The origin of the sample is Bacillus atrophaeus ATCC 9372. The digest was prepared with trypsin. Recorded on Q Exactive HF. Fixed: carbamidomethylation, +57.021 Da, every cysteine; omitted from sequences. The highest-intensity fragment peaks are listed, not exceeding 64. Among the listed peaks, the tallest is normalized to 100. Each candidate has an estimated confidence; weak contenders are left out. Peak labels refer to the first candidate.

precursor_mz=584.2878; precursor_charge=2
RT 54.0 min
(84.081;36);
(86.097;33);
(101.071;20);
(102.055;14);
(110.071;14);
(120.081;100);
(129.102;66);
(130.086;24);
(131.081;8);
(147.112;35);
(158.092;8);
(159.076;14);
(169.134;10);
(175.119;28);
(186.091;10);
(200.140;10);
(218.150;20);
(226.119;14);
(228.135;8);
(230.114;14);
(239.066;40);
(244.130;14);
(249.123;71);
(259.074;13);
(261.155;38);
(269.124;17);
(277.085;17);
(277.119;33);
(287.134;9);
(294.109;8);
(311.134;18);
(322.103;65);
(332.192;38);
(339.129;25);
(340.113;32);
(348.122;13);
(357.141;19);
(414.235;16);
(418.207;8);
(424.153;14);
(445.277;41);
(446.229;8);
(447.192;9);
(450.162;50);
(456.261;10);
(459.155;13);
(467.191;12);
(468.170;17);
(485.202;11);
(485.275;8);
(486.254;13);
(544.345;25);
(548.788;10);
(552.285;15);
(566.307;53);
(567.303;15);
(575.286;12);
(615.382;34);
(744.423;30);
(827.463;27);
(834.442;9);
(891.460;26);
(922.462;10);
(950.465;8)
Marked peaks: 147.112: y1 +K, 261.155: y2 +N, 332.192: y3 +A, 445.277: y4 +L, 544.345: y5 +V, 615.382: y6 +A, 744.423: y7 +E, 891.460: y8 +M(ox), 446.229: y8++, 277.119: b2 +FE, 424.153: b3 +M(ox), 129.102: y1-H2O, 130.086: y1-NH3, 244.130: y2-NH3, 827.463: y8-CH4SO, 414.235: y8-CH4SO++, 249.123: a2, 575.286: parent-H2O++, 348.122: int. M(ox)EA, 447.192: int. M(ox)EAV, 84.081: immonium K-NH3, 86.097: immonium L/I, 102.055: immonium E, 120.081: immonium F
Ranked matches:
1. FEM(ox)EAVLANK (99%)
Chemical formula: C51H82N12O17S | Backbone bonds with an ion: 8 of 9 | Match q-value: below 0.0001 | Protein: 2-cys peroxiredoxin (BATR1942_04875, A0ABM5LVR2) | Residues: 13-22 | Taxon: Bacillus atrophaeus | Neutral mass: 1166.561 Da